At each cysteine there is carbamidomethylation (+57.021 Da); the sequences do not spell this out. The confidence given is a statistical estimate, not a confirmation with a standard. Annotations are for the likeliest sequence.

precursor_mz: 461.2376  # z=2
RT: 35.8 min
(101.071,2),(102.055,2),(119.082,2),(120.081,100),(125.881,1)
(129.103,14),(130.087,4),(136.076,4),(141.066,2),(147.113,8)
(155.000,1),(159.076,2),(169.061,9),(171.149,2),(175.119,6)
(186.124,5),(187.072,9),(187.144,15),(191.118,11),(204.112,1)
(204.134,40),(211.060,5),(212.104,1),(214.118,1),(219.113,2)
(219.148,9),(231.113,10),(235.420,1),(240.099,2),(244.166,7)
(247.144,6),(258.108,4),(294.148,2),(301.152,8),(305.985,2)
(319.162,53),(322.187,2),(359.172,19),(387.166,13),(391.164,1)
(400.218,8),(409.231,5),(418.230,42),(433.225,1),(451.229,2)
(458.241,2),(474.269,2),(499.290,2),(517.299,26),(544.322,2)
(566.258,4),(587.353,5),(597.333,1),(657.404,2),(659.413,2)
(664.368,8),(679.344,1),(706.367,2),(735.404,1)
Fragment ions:
* 102.055 = a_1
* 120.081 = imm(F)
* 129.103 = y_1-18
* 130.087 = y_1-17
* 147.113 = y_1
* 159.076 = a_2
* 169.061 = b_2-18
* 186.124 = y_2-18
* 187.072 = b_2
* 191.118 = int AF-28
* 204.134 = y_2
* 219.113 = int AF
* 219.148 = int FV-28
* 240.099 = b_3-18
* 247.144 = int FV
* 258.108 = b_3
* 301.152 = y_3-18
* 319.162 = y_3
* 387.166 = b_4-18
* 400.218 = y_4-18
* 418.230 = y_4
* 517.299 = y_5
* 664.368 = y_6
* 735.404 = y_7
Peptide call: EGAFVVN(deam)GK - 0.99
Error: +0.3 ppm
Share of listed intensity explained: 76%
Bonds covered: 7 of 8
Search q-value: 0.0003
Precursor neutral mass: 920.461 Da
Order taken from the database: E1-G2

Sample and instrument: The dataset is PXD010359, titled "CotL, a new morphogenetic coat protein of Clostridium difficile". The sample under study is from Clostridioides difficile 630. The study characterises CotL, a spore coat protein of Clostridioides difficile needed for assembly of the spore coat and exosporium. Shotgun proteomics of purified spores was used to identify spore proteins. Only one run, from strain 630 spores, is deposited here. The peptides result from digestion with trypsin. Measured on Q Exactive HF (HCD).